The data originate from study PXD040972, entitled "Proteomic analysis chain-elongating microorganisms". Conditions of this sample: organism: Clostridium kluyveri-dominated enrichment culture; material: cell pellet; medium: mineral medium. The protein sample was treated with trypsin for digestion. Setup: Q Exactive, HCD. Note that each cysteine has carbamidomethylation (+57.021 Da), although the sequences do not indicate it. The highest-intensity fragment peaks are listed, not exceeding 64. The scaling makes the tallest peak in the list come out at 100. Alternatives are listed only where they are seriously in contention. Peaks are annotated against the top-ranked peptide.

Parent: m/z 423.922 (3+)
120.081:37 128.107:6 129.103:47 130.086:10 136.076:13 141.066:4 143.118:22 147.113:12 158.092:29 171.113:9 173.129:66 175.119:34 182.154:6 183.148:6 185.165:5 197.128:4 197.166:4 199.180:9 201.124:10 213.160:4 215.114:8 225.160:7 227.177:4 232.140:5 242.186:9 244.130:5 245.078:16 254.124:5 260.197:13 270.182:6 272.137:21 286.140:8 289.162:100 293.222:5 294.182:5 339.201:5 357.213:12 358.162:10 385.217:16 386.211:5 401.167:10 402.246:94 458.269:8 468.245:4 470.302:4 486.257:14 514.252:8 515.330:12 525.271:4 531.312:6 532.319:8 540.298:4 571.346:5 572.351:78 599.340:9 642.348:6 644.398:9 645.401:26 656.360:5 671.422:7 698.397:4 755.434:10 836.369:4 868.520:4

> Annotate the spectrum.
[(175.12, "y1"), (232.14, "y2"), (289.16, "y3"), (402.25, "y4"), (515.33, "y5"), (572.35, "y6"), (671.42, "y7"), (242.19, "b2"), (357.21, "b3"), (486.26, "b4"), (599.34, "b5"), (755.43, "b7"), (868.52, "b8"), (158.09, "y1-NH3"), (215.11, "y2-NH3"), (272.14, "y3-NH3"), (385.22, "y4-NH3"), (225.16, "b2-NH3"), (339.20, "b3-H2O"), (468.25, "b4-H2O"), (571.35, "a5"), (143.12, "internal-GL-CO"), (171.11, "internal-GL"), (185.17, "internal-IV-CO"), (199.18, "internal-LL-CO"), (213.16, "internal-IV"), (227.18, "internal-LL"), (244.13, "internal-KD"), (245.08, "internal-DE"), (270.18, "internal-IVG"), (358.16, "internal-DEI")]

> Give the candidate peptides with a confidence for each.
#1 LKDEIVGLLGGR [99%]

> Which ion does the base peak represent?
The peak at m/z 289.162 is assigned to y3, which represents the last 3 residues (GGR), charge 1+.

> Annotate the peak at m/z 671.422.
m/z 671.422 is labelled y7, which refers to the last 7 residues (VGLLGGR), charge 1+.

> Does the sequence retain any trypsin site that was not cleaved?
Cleavage did not occur after K2; the total is 1.

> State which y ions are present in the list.
y1, y2, y3, y4, y5, y6 and y7.